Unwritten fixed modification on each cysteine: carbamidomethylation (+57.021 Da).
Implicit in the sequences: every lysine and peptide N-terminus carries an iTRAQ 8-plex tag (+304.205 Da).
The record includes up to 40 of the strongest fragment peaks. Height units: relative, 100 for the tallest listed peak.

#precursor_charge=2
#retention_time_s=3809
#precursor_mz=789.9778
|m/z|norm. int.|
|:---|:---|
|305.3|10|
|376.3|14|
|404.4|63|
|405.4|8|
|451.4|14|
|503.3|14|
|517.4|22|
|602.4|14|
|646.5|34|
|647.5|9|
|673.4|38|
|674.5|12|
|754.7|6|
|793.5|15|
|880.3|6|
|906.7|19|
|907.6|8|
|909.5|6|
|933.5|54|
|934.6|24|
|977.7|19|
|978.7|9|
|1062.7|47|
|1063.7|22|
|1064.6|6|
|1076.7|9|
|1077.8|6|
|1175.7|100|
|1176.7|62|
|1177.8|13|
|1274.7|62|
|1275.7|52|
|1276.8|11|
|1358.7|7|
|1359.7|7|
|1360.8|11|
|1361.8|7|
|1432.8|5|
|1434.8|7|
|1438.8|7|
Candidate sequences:
1. VLEFIAVSQLR | 99%
Mods: only the fixed ones
Calculated mass: 1577.9448 Da
Explained intensity: 86%
Bonds covered: 7 of 10
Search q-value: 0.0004
Protein: Lon protease homolog, mitochondrial (Lonp1, Q924S5)
Location: 491-501
Order taken from the database: S8-R11
Peak identities: 1175.7: y10, 404.4: b1, 1176.7: y10 isotope, 1274.7: b9-NH3, 933.5: y8, 1275.7: b9-NH3 isotope, 1062.7: y9, 673.4: y6, 646.5: b3, 934.6: y8 isotope, 1063.7: y9 isotope, 517.4: b2, 977.7: b6, 906.7: b5, 793.5: b4, 602.4: y5, 503.3: y4, 376.3: a1, 674.5: y6 isotope, 978.7: b6 isotope, 1076.7: b7, 647.5: b3 isotope, 405.4: b1 isotope, 907.6: b5 isotope, 1077.8: b7 isotope

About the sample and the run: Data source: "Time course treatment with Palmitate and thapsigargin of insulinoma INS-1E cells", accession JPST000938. Taxon: Rattus rattus. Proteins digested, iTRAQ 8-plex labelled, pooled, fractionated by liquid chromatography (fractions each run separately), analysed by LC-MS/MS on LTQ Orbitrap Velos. Experimental condition: material: INS-1E insulinoma cells; strain: INS-1E. The proteins had been digested by trypsin. Mass spectrometer: LTQ Orbitrap Velos. Fragmentation method: CID. Fragments were measured at unit resolution, so match them within 0.5 m/z.